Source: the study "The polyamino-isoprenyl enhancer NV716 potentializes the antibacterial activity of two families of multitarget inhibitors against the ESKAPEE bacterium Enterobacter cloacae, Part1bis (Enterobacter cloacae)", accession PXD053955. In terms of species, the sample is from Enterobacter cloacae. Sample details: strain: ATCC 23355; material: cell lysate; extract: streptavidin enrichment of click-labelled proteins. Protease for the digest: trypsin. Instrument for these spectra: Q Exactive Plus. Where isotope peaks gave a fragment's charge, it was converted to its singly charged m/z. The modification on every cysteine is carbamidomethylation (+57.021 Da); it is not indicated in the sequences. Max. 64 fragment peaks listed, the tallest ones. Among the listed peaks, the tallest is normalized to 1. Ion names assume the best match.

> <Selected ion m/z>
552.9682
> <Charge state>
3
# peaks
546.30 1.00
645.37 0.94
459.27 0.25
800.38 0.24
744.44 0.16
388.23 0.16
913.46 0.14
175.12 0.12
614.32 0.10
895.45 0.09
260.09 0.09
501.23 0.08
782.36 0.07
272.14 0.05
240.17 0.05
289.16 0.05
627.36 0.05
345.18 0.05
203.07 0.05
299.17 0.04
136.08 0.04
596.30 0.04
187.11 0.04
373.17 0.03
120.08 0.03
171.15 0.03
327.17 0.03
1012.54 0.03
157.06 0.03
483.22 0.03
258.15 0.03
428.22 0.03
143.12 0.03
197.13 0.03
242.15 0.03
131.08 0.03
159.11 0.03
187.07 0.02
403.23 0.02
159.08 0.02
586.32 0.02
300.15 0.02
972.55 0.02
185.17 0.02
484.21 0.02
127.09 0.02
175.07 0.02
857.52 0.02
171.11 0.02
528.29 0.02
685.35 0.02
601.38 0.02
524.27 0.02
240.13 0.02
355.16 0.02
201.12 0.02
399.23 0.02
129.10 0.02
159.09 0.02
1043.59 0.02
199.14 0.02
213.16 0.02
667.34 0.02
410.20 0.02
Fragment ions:
y1 +R: 175.12
y2 +N: 289.16
y3 +V: 388.23
y4 +A: 459.27
y5 +S: 546.30
y6 +V: 645.37
y7 +V: 744.44
y8 +L: 857.52
y9 +D: 972.55
y10 +A: 1043.59
b2 +SD: 203.07
b3 +G: 260.09
b4 +L: 373.17
b5 +Q: 501.23
b6 +I: 614.32
b7 +A: 685.35
b8 +D: 800.38
b9 +L: 913.46
b10 +V: 1012.54
y2-NH3: 272.14
y5-H2O: 528.29
y6-H2O: 627.36
b4-H2O: 355.16
b5-H2O: 483.22
b6-H2O: 596.30
b7-H2O: 667.34
b9-H2O: 895.45
a2: 175.07
a4: 345.18
a6: 586.32
internal SA-CO: 131.08
internal GL-CO: 143.12
internal SA: 159.08
internal VS-CO: 159.11
internal GL: 171.11
internal VV-CO: 171.15
internal LV-CO: 185.17
internal AD: 187.07
internal VS: 187.11
internal VV: 199.14
internal LV: 213.16
internal VSA-H2O: 240.13
internal LQ: 242.15
internal VSA: 258.15
internal GLQ: 299.17
internal IAD: 300.15
internal ADLV: 399.23
internal QIAD: 428.22
Peptide call: SDGLQIADLVVSAVNR
Probability: 0.99
Modifications: none | Chemical formula: C70H121N21O25 | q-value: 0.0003 | Organism: Enterobacter cloacae | Order not fixed by the main ion series: S1-D2